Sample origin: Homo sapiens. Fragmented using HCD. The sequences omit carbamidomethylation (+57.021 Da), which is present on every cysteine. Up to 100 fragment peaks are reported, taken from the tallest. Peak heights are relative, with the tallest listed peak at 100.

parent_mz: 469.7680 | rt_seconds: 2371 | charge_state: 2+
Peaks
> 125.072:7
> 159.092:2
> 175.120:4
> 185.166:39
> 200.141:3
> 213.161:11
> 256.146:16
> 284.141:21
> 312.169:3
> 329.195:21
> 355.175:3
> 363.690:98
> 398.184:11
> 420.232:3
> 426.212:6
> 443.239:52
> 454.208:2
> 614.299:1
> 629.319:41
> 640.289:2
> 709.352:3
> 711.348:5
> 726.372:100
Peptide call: VLPWNPGR
Confidence: very high, 99%
Monoisotopic mass: 937.5134 Da
Precursor mass error: +8.6 ppm
Share of listed intensity explained: 96%
Source protein: Leucine-rich repeat neuronal protein 2 (LRRN2, O75325)
Neutral mass: 937.521 Da
Interpreted peaks:
imm W	159.092
y1	175.120
a2	185.166
b2	213.161
int PW-CO	256.146
int PW	284.141
y3-NH3	312.169
y3	329.195
y6-NH3²⁺	355.175
y6²⁺	363.690
int PWN	398.184
y7²⁺	420.232
y4-NH3	426.212
y4	443.239
y5	629.319
y6-NH3	709.352
y6	726.372